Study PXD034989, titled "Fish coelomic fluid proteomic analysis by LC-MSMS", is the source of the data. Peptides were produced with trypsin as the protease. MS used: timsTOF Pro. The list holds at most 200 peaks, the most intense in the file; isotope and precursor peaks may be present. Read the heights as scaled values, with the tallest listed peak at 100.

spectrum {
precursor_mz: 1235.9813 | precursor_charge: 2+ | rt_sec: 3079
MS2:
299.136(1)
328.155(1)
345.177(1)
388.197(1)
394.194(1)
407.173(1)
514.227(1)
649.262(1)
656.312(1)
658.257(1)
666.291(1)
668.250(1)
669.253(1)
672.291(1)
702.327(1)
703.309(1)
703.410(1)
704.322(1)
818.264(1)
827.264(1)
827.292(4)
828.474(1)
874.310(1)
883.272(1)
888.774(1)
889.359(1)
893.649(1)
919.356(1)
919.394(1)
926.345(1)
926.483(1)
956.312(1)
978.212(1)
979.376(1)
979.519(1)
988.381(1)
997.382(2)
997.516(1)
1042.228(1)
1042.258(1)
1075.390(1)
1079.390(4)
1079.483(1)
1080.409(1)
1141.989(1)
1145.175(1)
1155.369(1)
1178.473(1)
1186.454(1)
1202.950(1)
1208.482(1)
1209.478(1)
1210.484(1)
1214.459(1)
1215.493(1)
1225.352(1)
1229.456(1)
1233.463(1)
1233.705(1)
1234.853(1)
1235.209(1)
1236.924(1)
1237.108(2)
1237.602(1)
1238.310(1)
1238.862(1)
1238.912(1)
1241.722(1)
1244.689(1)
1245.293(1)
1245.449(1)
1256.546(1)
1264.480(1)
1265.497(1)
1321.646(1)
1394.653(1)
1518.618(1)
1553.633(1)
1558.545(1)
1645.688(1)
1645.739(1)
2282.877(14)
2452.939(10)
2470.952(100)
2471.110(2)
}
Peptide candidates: {"TSPTEWGC(+57.02)C(+57.02)PSPNAVC(+57.02)C(+57.02)NDMK": "60%", "another sequence or form": "40%"}
Neutral mass: 2469.948 Da
Peak assignments: y6 827.292 | b8 919.356 | y7 926.345 | y8-H2O 979.376 | y8 997.382 | b9 1079.390 | y10 1208.482 | y10 13C 1209.478 | y10 13C2 1210.484 | b11-H2O 1245.449 | y19 2282.877 | p 2470.952